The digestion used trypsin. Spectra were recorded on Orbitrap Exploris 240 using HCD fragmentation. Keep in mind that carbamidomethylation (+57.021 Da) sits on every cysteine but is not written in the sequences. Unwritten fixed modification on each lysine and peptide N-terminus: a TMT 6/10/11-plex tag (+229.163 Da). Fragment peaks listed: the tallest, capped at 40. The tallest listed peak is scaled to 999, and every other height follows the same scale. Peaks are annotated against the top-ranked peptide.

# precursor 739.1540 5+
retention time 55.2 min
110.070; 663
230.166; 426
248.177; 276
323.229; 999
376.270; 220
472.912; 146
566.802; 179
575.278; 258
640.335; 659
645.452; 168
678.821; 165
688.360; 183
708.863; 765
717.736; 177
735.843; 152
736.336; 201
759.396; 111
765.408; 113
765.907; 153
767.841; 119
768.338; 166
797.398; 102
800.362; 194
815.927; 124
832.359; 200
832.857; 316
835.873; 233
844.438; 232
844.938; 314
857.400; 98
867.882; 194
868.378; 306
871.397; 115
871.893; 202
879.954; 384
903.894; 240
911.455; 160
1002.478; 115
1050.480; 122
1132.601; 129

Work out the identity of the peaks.
323.229 -> y3²⁺ | 708.863 -> y9²⁺ | 110.070 -> imm. H | 640.335 -> y8²⁺ | 230.166 -> intact tag | 879.954 -> y13²⁺ | 832.857 -> b13²⁺+i | 844.938 -> y12²⁺+i | 868.378 -> b14²⁺+i | 575.278 -> b3 | 844.438 -> y12²⁺ | 376.270 -> y1 | 832.359 -> b13²⁺ | 867.882 -> b14²⁺ | 688.360 -> b4 | 566.802 -> y7²⁺ | 645.452 -> y3 | 768.338 -> b12²⁺+i | 765.907 -> y10²⁺+i | 472.912 -> y9³⁺ | 1132.601 -> y7 | 815.927 -> y11²⁺ | 767.841 -> b12²⁺ | 1002.478 -> b8 | 765.408 -> y10²⁺ | 759.396 -> b5

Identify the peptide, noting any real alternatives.
ESELAGADRM[+15.9949]NDEAAQAGTLHFNEEDLRK, secure